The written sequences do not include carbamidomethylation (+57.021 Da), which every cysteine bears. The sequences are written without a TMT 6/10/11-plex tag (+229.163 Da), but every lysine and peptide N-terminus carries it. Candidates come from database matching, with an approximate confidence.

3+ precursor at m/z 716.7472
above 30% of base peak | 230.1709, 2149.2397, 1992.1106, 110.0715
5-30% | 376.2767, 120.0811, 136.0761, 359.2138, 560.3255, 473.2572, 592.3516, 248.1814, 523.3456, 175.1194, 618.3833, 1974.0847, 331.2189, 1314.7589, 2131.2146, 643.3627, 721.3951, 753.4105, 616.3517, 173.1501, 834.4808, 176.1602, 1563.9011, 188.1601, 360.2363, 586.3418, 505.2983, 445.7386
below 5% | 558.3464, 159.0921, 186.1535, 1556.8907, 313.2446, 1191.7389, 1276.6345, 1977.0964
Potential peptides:
#1 ENLGWQKLESEK (99%)
Modifications: only the fixed ones
Molecular formula: C88[13C]12H161N20[15N]3O28
Calculated monoisotopic mass: 2147.2195 Da
Intensity explained: 39%
Backbone bonds with an ion: 9 of 11
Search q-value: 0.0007
Protein: Desmoplakin (DSP, P15924)
Location: 1151-1162
Observed mass: 2147.220 Da
Order not shown by the fragments: W5-Q6, S10-E11
Peak annotations:
whole tag: 230.1709
y1: 376.2767
b1: 359.2138
b2: 473.2572
y3: 592.3516
a1: 331.2189
b7: 1314.7589
b4: 643.3627
y4: 721.3951
y5: 834.4808
b3: 586.3418
a3: 558.3464
imm W: 159.0921
b9: 1556.8907
y6: 1191.7389

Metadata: Sample species: Homo sapiens. The sample: strain: iPSC line with NKX2-1 GFP and SFTPC tdTomato reporters; material: iPSC-derived alveolar epithelial type 2 cells; genotype: doxycycline-inducible KRAS G12D in AAVS1; extract: whole proteome; tmt mix: doxycycline vs vehicle. Proteolysis was carried out with trypsin. Data acquired on Q Exactive HF-X. Note that fragments of known charge are reported as if singly charged.